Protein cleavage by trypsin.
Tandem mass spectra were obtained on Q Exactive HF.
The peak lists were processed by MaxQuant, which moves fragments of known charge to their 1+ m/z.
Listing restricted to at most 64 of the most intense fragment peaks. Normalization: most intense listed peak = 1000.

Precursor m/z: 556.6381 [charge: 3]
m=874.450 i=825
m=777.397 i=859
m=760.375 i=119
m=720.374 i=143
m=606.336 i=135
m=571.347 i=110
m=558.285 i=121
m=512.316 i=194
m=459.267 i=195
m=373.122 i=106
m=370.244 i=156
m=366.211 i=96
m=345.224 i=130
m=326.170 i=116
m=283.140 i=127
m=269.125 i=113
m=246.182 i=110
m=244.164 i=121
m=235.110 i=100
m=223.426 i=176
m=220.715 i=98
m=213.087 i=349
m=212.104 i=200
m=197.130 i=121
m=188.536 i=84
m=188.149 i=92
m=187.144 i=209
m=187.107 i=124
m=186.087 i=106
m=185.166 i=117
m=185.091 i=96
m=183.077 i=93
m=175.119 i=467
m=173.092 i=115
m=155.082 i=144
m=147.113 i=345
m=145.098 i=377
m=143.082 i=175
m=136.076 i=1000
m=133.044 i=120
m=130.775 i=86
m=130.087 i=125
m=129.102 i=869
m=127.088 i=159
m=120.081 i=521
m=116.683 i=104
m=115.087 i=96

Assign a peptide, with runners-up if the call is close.
- AAQKLPNAPGNFNAVR, 0.99

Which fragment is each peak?
175.119 (y1) | 345.224 (y3) | 459.267 (y4) | 606.336 (y5) | 720.374 (y6) | 777.397 (y7) | 874.450 (y8) | 143.082 (b2) | 512.316 (b5) | 760.375 (y7-NH3) | 115.087 (a2) | 269.125 (int. PGN) | 283.140 (int. PNA) | 370.244 (int. QKL) | 120.081 (imm. F)

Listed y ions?
y1, y3, y4, y5, y6, y7 and y8.

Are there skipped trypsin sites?
1, C-terminal to K4.